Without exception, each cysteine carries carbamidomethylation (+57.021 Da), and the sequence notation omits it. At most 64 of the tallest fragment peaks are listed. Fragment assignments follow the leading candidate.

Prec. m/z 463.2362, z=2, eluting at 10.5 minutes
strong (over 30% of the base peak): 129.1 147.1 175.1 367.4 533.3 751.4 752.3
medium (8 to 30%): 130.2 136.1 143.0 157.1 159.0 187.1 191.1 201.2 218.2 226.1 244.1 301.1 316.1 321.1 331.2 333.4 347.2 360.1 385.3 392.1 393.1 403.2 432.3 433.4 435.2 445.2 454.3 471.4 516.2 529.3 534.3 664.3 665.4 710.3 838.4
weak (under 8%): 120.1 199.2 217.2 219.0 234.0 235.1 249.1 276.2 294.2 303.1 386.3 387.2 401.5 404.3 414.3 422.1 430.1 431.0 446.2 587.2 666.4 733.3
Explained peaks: 218.2 y2 +AK | 331.2 y3 +L | 432.3 y4 +T | 533.3 y5 +T | 664.3 y6 +M | 751.4 y7 +S | 838.4 y8 +S | 175.1 b2 +SS | 129.1 y1-18 | 201.2 y2-17 | 414.3 y4-18 | 516.2 y5-17 | 733.3 y7-18 | 367.4 y7-18(2+) | 157.1 b2-18 | 244.1 b3-18 | 234.0 a3 | 147.1 y1 or a2 | 454.3 precursor-18(2+) | 534.3 y5 isotope | 665.4 y6 isotope | 752.3 y7 isotope
Interpretation: SSSMTTLAK [secure]
PTMs: none; Molecular formula: C37H68N10O15S; Mass error: -0.8 ppm; Matched intensity: 59%; From protein: UPF0606 protein KIAA1549L (KIAA1549L, Q6ZVL6); Precursor neutral mass: 924.458 Da; Residues the ladder does not order: A8-K9

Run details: Material from Homo sapiens was analysed. Experimental condition: material: cerebrospinal fluid; clinical group: non-pregnant. Protease: trypsin. Instrument: Orbitrap Fusion Lumos; fragmentation: HCD. Fragment tolerance: 0.5 m/z.